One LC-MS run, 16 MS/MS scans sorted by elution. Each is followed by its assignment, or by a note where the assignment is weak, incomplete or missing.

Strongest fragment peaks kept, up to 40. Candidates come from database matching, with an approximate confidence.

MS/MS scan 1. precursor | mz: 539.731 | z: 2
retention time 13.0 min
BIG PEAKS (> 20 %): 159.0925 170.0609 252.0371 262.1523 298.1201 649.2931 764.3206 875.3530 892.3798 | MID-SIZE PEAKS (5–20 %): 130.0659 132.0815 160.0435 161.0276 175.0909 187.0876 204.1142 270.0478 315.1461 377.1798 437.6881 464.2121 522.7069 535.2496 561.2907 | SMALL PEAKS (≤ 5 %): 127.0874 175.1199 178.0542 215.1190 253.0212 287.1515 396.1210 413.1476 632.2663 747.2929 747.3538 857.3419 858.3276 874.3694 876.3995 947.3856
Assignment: WQDNASDSR - near certain
Labelled peaks: [(764.32, "y7"), (159.09, "Imm-W"), (875.35, "y8-NH3"), (262.15, "y2"), (892.38, "y8"), (649.29, "y6"), (298.12, "b2-NH3"), (464.21, "y4"), (535.25, "y5"), (315.15, "b2"), (377.18, "y3"), (437.69, "y8-H2O^2"), (747.29, "y7-NH3"), (413.15, "b3-NH3"), (632.27, "y6-NH3"), (874.37, "y8-H2O"), (175.12, "y1"), (287.15, "a2")]

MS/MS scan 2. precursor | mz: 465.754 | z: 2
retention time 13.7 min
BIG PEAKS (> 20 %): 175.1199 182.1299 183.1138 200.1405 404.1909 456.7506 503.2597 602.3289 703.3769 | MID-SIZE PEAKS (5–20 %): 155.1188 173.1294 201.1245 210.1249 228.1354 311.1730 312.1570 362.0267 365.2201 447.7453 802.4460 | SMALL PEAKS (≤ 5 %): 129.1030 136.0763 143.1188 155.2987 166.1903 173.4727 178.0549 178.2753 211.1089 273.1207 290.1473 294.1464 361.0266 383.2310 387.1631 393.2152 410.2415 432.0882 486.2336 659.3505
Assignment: QVTVVNDR - near certain
Labelled peaks: [(703.38, "y6"), (503.26, "y4"), (200.14, "a2"), (602.33, "y5"), (183.11, "int. VT-H2O"), (456.75, "precursor-H2O^2"), (175.12, "y1"), (404.19, "y3"), (173.13, "int. VT-CO"), (210.12, "b2-H2O"), (312.16, "b3-NH3"), (228.14, "b2"), (201.12, "int. VT"), (802.45, "y7"), (311.17, "b3-H2O"), (387.16, "y3-NH3"), (393.22, "y7-NH3^2"), (486.23, "y4-NH3"), (211.11, "b2-NH3"), (273.12, "y2-NH3"), (410.24, "b4-H2O"), (290.15, "y2")]

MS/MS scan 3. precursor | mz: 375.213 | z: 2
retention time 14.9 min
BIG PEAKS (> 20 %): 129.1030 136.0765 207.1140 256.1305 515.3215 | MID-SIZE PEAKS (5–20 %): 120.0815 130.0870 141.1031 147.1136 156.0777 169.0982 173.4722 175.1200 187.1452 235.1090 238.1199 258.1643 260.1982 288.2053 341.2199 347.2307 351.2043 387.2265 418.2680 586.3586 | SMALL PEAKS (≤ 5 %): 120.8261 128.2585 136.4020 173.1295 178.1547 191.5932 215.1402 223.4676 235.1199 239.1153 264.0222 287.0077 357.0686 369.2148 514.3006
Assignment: YAPASLK - near certain
Labelled peaks: [(136.08, "Imm-Y"), (207.11, "a2"), (515.32, "y5"), (129.10, "y1-H2O"), (256.13, "int. PAS"), (258.16, "y5^2"), (147.11, "y1"), (418.27, "y4"), (347.23, "y3"), (169.10, "int. AP"), (238.12, "int. PAS-H2O"), (130.09, "y1-NH3"), (260.20, "y2"), (235.11, "b2"), (141.10, "int. AP-CO"), (586.36, "y6"), (369.21, "int. PASL")]

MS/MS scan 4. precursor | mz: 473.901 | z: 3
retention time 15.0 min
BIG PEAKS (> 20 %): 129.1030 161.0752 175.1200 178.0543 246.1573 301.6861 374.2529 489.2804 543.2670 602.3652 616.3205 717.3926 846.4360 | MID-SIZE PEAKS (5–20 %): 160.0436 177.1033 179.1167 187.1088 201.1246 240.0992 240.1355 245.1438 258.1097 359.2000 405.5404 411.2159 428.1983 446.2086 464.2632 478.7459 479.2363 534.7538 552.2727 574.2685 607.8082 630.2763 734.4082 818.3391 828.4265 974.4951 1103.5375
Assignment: GMKEQEDLDKAR - near certain
Labelled peaks: [(489.28, "y4"), (374.25, "y3"), (616.32, "y10^2"), (602.37, "y5"), (717.39, "y6"), (161.08, "a2"), (543.27, "y9-H2O^2"), (846.44, "y7"), (175.12, "y1"), (301.69, "y5^2"), (246.16, "y2"), (552.27, "y9^2"), (479.24, "y8-NH3^2"), (818.34, "b7"), (974.50, "y8"), (240.10, "int. EQ-H2O"), (359.20, "y6^2"), (478.75, "y8-H2O^2"), (1103.54, "y9"), (411.22, "y10^3"), (446.21, "b4"), (607.81, "y10-NH3^2"), (245.14, "y4^2"), (574.27, "b5"), (428.20, "b4-H2O"), (828.43, "y7-H2O"), (258.11, "int. EQ"), (179.12, "y3-NH3^2")]

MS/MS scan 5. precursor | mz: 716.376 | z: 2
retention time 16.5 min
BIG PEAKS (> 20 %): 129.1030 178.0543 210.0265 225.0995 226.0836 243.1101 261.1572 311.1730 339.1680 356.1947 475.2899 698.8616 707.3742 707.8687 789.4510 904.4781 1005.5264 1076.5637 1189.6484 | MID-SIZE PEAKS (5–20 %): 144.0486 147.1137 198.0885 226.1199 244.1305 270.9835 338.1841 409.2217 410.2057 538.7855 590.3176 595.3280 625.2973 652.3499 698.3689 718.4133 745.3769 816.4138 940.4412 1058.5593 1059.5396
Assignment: QNIATDAKDTINK - near certain
Labelled peaks: [(707.87, "precursor-NH3^2"), (1076.56, "y10"), (707.37, "precursor-H2O^2"), (243.11, "b2"), (1005.53, "y9"), (261.16, "y2"), (339.17, "b3-NH3"), (789.45, "y7"), (904.48, "y8"), (356.19, "b3"), (1189.65, "y11"), (225.10, "b2-H2O"), (475.29, "y4"), (129.10, "y1-H2O"), (226.08, "b2-NH3"), (590.32, "y5"), (410.21, "b4-NH3"), (338.18, "b3-H2O"), (147.11, "y1"), (718.41, "y6"), (538.79, "y10^2"), (625.30, "b6-H2O"), (940.44, "b9-NH3"), (244.13, "y2-NH3"), (409.22, "b4-H2O"), (595.33, "y11^2"), (652.35, "y12^2"), (1058.56, "y10-H2O"), (1059.54, "y10-NH3")]

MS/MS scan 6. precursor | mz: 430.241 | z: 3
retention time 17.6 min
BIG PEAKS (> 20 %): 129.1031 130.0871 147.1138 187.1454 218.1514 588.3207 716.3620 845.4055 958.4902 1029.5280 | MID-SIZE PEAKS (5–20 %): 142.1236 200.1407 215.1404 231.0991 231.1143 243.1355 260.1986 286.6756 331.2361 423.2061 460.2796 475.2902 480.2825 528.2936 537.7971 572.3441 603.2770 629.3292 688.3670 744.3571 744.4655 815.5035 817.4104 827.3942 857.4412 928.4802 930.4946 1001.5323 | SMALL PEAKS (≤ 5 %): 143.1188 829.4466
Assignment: ITDRETLEIAK - near certain
Labelled peaks: [(588.32, "y10^2"), (187.15, "a2"), (147.11, "y1"), (129.10, "y1-H2O"), (218.15, "y2"), (958.49, "b8"), (130.09, "y1-NH3"), (716.36, "b6"), (215.14, "b2"), (537.80, "y9^2"), (331.24, "y3"), (930.49, "a8"), (200.14, "y2-H2O"), (480.28, "y8^2"), (243.14, "int. LE"), (688.37, "a6"), (460.28, "y4"), (231.10, "int. ET"), (829.45, "b7")]

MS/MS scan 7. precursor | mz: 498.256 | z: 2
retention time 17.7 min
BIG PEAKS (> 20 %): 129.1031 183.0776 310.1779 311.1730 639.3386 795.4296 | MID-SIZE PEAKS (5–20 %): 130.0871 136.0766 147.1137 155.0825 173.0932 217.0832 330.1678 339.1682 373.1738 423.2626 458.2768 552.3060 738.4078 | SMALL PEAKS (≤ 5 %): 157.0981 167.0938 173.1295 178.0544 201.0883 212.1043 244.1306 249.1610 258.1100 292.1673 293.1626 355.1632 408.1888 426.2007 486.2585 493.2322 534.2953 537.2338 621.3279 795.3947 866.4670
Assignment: EAGVSEIYK - near certain
Labelled peaks: [(639.34, "y5"), (129.10, "y1-H2O"), (310.18, "y2"), (795.43, "y7"), (183.08, "b2-H2O"), (173.09, "a2"), (330.17, "int. SEI"), (423.26, "y3"), (147.11, "y1"), (217.08, "int. SE"), (552.31, "y4"), (339.17, "b4-H2O"), (738.41, "y6"), (130.09, "y1-NH3"), (373.17, "int. GVSE"), (136.08, "Imm-Y"), (866.47, "y8"), (292.17, "y2-H2O"), (201.09, "b2"), (157.10, "int. GV"), (621.33, "y5-H2O"), (426.20, "b5-H2O"), (258.11, "b3"), (534.30, "y4-H2O"), (244.13, "int. GVS"), (493.23, "int. SEIY")]

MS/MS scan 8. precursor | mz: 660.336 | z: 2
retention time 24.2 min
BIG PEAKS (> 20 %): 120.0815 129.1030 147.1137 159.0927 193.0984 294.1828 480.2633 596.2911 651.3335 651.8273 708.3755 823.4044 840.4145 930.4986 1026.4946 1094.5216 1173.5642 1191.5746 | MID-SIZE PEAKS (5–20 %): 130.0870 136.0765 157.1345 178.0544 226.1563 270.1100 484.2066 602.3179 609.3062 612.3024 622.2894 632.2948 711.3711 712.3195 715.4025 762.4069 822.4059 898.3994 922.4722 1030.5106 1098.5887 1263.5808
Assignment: KPGDVDVEWFK - near certain
Labelled peaks: [(1191.57, "y10"), (129.10, "y1-H2O"), (840.41, "b8"), (596.29, "y10^2"), (1094.52, "y9"), (294.18, "y2"), (1026.49, "b9"), (147.11, "y1"), (159.09, "Imm-W"), (120.08, "Imm-F"), (651.33, "precursor-H2O^2"), (480.26, "y3"), (651.83, "precursor-NH3^2"), (708.38, "y5"), (1173.56, "b10"), (823.40, "y6"), (130.09, "y1-NH3"), (484.21, "int. PGDVD"), (822.41, "b8-H2O"), (226.16, "b2"), (922.47, "y7"), (609.31, "y4"), (612.30, "b6"), (270.11, "int. PGD"), (711.37, "b7")]

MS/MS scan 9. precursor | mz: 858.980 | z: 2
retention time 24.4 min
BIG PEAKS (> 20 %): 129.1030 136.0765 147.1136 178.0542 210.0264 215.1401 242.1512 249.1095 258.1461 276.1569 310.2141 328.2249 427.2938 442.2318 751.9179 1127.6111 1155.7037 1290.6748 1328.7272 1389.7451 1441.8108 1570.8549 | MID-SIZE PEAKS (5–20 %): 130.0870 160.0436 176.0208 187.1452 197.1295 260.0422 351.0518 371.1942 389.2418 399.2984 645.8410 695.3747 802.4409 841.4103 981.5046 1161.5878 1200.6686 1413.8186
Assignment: LTLVYPDREIQIEK - near certain
Labelled peaks: [(1127.61, "y9"), (310.21, "b3-H2O"), (1290.67, "y10"), (136.08, "Imm-Y"), (1328.73, "b11"), (242.15, "int. IQ"), (258.15, "y2-H2O"), (215.14, "b2"), (129.10, "y1-H2O"), (276.16, "y2"), (1570.85, "b13"), (147.11, "y1"), (1441.81, "b12"), (1389.75, "y11"), (328.22, "b3"), (751.92, "y12^2"), (427.29, "b4"), (645.84, "y10^2"), (802.44, "b7"), (399.30, "a4"), (371.19, "int. EIQ"), (1200.67, "b10"), (1413.82, "a12"), (389.24, "y3"), (695.37, "y11^2"), (197.13, "b2-H2O"), (130.09, "y1-NH3"), (187.15, "a2")]

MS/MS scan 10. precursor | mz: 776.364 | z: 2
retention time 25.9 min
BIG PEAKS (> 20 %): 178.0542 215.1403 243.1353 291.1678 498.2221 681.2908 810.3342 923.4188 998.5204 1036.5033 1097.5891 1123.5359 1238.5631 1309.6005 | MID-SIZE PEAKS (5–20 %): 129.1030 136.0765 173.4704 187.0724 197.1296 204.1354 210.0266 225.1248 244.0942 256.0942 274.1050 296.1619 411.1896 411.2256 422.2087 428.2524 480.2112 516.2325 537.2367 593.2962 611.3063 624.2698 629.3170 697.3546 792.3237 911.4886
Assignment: ELADSLLEGSDMSGK - near certain
Labelled peaks: [(923.42, "y9"), (681.29, "y7"), (810.33, "y8"), (215.14, "a2"), (1309.60, "y13"), (1238.56, "y12"), (1036.50, "y10"), (243.14, "b2"), (1123.54, "y11"), (498.22, "b5-H2O"), (291.17, "y3"), (422.21, "y4"), (792.32, "y8-H2O"), (411.19, "b4-H2O"), (296.16, "b3-H2O"), (624.27, "y6"), (537.24, "y5"), (256.09, "int. ADS-H2O"), (611.31, "b6-H2O"), (129.10, "y1-H2O"), (187.07, "int. AD"), (204.14, "y2"), (629.32, "b6"), (516.23, "b5"), (225.12, "b2-H2O"), (274.11, "int. ADS")]

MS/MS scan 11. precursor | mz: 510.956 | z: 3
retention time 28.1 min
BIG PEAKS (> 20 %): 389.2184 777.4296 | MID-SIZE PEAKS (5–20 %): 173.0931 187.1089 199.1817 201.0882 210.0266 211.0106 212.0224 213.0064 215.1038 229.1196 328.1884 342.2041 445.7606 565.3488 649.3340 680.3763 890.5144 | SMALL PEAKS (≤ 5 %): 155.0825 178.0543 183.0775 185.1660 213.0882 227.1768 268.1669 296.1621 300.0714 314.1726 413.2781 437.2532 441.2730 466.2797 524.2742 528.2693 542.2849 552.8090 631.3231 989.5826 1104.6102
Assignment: EALLDVIPDVYRK - near certain
Labelled peaks: [(777.43, "y6"), (389.22, "y6^2"), (565.35, "y4"), (328.19, "int. LDV"), (215.10, "int. DV"), (680.38, "y5"), (187.11, "int. DV-CO"), (890.51, "y7"), (342.20, "int. LLD"), (173.09, "a2"), (201.09, "b2"), (445.76, "y7^2"), (229.12, "int. LD"), (199.18, "int. LL-CO"), (296.16, "b3-H2O"), (183.08, "b2-H2O"), (524.27, "b5-H2O"), (466.28, "y3"), (552.81, "y9^2"), (213.09, "int. PD"), (1104.61, "y9"), (441.27, "int. LLDV"), (314.17, "b3"), (542.28, "b5"), (631.32, "int. PDVYR"), (227.18, "int. LL"), (989.58, "y8")]

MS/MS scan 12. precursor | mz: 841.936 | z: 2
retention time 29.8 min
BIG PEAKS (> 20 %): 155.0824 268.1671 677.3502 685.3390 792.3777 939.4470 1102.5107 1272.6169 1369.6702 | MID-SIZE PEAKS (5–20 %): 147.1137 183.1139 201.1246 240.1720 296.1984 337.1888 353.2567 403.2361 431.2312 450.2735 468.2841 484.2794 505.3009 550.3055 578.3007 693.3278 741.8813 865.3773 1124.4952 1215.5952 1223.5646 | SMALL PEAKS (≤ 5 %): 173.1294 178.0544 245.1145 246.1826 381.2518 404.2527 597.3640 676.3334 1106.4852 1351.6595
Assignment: ISLPGIYFDGDTSAVK - near certain
Labelled peaks: [(685.34, "y13^2"), (1102.51, "y10"), (1369.67, "y13"), (939.45, "y9"), (268.17, "int. LPG"), (1272.62, "y12"), (155.08, "int. PG"), (792.38, "y8"), (677.35, "y7"), (296.20, "b3-H2O"), (741.88, "y14^2"), (505.30, "y5"), (1215.60, "y11"), (431.23, "int. PGIY"), (201.12, "b2"), (450.27, "b5-H2O"), (693.33, "int. PGIYFD"), (147.11, "y1"), (183.11, "b2-H2O"), (578.30, "int. PGIYF"), (468.28, "b5"), (404.25, "y4"), (173.13, "a2"), (381.25, "int. LPGI"), (676.33, "y13-H2O^2"), (246.18, "y2"), (1351.66, "y13-H2O")]

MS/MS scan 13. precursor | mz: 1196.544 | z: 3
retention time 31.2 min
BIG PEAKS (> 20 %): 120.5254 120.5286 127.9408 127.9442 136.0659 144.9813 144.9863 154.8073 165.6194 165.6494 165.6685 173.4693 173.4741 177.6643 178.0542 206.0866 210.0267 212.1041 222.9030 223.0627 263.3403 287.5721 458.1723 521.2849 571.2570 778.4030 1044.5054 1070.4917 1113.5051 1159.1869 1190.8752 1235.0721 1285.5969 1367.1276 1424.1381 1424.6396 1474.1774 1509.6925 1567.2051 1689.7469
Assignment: LPNMDAVDYTLESHGQTGDVGDLDHEAWAFAGR - toss-up
Labelled peaks: [(1424.64, "y26^2 M+1"), (1044.51, "y9"), (1190.88, "precursor-NH3^3"), (778.40, "y7"), (1424.14, "y26^2"), (1113.51, "y21^2"), (571.26, "b5"), (521.28, "y5")]

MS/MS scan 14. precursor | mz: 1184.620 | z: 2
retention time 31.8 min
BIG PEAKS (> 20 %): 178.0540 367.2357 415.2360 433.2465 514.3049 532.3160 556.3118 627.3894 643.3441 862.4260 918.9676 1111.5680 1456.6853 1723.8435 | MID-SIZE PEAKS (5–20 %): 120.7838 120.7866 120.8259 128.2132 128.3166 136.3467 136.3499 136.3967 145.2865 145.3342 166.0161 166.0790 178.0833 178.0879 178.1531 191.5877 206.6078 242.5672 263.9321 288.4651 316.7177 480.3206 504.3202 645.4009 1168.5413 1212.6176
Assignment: ALFTVLPGIDETPEEISPPNTK - very likely
Labelled peaks: [(1723.84, "y16"), (556.31, "y5"), (514.30, "b5-H2O"), (415.24, "b4-H2O"), (862.43, "y16^2"), (1111.57, "y10"), (643.34, "y6"), (532.32, "b5"), (367.24, "int. VLPG"), (1456.69, "y13"), (433.25, "b4"), (627.39, "b6-H2O"), (918.97, "y17^2"), (504.32, "a5"), (1212.62, "y11"), (645.40, "b6")]

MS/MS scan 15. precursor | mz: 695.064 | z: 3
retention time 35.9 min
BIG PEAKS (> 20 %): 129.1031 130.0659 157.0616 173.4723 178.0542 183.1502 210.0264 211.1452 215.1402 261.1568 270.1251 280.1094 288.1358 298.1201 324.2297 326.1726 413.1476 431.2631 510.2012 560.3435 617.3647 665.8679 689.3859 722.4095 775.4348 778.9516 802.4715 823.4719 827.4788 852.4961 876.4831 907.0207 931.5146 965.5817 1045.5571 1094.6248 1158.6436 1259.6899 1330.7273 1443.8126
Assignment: IGTPVRDLLEITGTSVGLNK - very likely
Labelled peaks: [(1094.62, "b10"), (876.48, "y9"), (775.43, "y8"), (689.39, "precursor-NH3^3"), (431.26, "y4"), (965.58, "b9"), (852.50, "b8"), (129.10, "y1-H2O"), (617.36, "y6"), (261.16, "y2")]
Probably mixed in: EWDPLIATLNELEGEVKK (3+, m/z 695.37): y5 560.34, y7 802.47, y8 931.51, y9 1045.56, y10 1158.64, y11 1259.69, y12 1330.73, y13 1443.81

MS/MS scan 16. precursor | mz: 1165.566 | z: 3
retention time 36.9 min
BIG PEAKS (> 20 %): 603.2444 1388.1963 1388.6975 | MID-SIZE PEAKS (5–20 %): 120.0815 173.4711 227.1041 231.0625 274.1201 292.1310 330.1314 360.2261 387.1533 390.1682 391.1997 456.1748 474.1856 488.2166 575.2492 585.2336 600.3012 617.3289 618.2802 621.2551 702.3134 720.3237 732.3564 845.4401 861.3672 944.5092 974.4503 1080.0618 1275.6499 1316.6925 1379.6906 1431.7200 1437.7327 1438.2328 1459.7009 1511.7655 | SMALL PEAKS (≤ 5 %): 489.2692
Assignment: DDVGSFVPEYIDNEILEKDPFQVLDQEGVGK - very likely
Labelled peaks: [(1388.70, "y24^2 M+1"), (1388.20, "y24^2"), (603.24, "b6-H2O"), (1316.69, "y12"), (621.26, "b6"), (1438.23, "y25^2 M+1"), (720.32, "b7"), (845.44, "y8"), (617.33, "y6"), (360.23, "y4"), (456.17, "b5-H2O"), (702.31, "b7-H2O"), (732.36, "y7"), (387.15, "b4"), (618.28, "int. PEYID"), (330.13, "b3"), (274.12, "int. GSF-H2O"), (390.17, "int. PEY"), (231.06, "b2"), (1379.69, "y24-NH3^2"), (474.19, "b5"), (1431.72, "y13"), (600.30, "y6-NH3"), (391.20, "int. VGSF"), (1437.73, "y25^2"), (120.08, "Imm-F"), (488.22, "int. DPFQ"), (944.51, "y9"), (292.13, "int. GSF"), (227.10, "int. PE"), (489.27, "y5")]

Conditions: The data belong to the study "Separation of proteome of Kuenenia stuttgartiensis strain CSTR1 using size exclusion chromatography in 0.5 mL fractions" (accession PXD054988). The specimen is from Candidatus Kuenenia stuttgartensis. Cell extract of the anammox bacterium Kuenenia stuttgartiensis strain CSTR1 was separated by size exclusion chromatography into 0.5 mL fractions. Each fraction and the crude extract were analysed by shotgun proteomics to map protein elution profiles. Experimental condition: run type: fraction series; strain: CSTR1; material: cell extract; extract: size exclusion fraction F3 (0.5 mL); fraction: F3. Peptides were generated by digestion with trypsin. Data were collected with HCD fragmentation on Orbitrap Fusion.